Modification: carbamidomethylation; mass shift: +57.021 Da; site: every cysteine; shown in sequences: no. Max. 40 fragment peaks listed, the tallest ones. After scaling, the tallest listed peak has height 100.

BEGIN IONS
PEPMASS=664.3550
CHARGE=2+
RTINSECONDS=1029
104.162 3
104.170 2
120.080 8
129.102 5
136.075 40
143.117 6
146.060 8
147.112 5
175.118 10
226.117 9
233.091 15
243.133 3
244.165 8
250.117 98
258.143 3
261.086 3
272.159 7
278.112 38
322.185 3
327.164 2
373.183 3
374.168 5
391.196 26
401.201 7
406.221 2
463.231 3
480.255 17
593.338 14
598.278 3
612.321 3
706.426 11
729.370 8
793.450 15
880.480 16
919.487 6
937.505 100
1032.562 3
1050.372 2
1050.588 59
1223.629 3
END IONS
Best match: NYLGSSLIGTFR, 99%
Modifications: none; Molecular formula: C60H94N16O18; Precursor mass error: +1.7 ppm; Share of listed intensity explained: 83%; Backbone bonds with an ion: 9 of 11; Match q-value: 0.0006; Precursor neutral mass: 1326.695 Da
Explained peaks:
120.080: immonium F
136.075: immonium Y
175.118: y1
250.117: a2
258.143: int. LGS
261.086: b2-17
272.159: int. IGT
278.112: b2
322.185: y2
373.183: b3-18
374.168: b3-17
391.196: b3
463.231: y4-17
480.255: y4
593.338: y5
706.426: y6
793.450: y7
880.480: y8
919.487: y9-18
937.505: y9
1050.588: y10

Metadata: The study's record names Dictyostelium discoideum and Salmonella enterica subsp. enterica serovar Typhimurium str. 14028S. The study asks how the Salmonella Typhimurium effectors SopB and SifA remodel the Salmonella-containing vacuole in the amoeba Dictyostelium discoideum. Fractions enriched in the vacuoles were isolated from amoebae infected with wild-type, sopB or sifA bacteria and analysed by gel-fractionated shotgun proteomics. Peptides were generated by digestion with trypsin. Note that the data were acquired on Q Exactive with HCD fragmentation.